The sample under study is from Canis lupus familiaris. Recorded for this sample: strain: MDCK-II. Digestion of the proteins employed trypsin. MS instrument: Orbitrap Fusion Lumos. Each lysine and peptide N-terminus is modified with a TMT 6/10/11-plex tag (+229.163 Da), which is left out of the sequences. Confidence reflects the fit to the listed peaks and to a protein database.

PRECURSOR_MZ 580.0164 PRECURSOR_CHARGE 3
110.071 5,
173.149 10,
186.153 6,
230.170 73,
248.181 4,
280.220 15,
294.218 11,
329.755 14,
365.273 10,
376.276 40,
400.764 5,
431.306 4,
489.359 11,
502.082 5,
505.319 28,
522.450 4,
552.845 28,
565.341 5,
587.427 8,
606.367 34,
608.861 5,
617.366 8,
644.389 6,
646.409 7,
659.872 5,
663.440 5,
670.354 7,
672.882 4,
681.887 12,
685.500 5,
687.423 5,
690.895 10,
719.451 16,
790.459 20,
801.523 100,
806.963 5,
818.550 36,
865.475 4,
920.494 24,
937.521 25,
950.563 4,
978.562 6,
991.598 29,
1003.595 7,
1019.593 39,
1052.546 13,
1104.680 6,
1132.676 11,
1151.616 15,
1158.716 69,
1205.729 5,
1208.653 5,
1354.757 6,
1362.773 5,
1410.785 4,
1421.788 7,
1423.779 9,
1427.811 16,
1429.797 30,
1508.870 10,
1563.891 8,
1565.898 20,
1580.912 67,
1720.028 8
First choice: KVDW(diox)LTEK
Estimated confidence: high
PTMs: dioxidation on W4; Chemical formula: C71[13C]12H135N14[15N]3O22; Precursor error: -0.4 ppm; Bonds covered: 7 of 7; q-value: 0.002; Stretches of unproven order: none
Fragment assignments:
230.170,whole tag
294.218,b1^2+
376.276,y1
505.319,y2
587.427,b1
606.367,y3
617.366,b6^2+
672.882,b7-H2O^2+
681.887,b7^2+
719.451,y4
801.523,b3
920.494,y5-NH3
937.521,y5
991.598,a4
1019.593,b4
1052.546,y6
1104.680,a5
1132.676,b5
1151.616,y7
1362.773,b7